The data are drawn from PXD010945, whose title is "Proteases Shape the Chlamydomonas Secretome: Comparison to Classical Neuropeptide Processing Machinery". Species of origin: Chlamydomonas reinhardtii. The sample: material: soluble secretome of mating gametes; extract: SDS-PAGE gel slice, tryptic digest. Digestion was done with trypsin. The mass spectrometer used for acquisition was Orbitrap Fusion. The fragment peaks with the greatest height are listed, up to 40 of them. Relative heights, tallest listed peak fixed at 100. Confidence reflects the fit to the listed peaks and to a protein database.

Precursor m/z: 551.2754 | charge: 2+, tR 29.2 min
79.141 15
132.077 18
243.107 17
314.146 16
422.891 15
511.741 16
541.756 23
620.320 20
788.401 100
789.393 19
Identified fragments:
y(5) 620.320
y(7) 788.401
b(2) 243.107
b(3) 314.146
Leading candidate: NQAPAPGQYR
Confidence in the match: 90%
Elemental formula: C47H72N16O15; Calculated mass: 1100.5363 Da; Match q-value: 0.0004; Protein: FAD synthase (CHLRE_13g607600v5, A0A2K3D1K2); Residues: 464-473; Taxon: Chlamydomonas reinhardtii; Precursor neutral mass: 1100.536 Da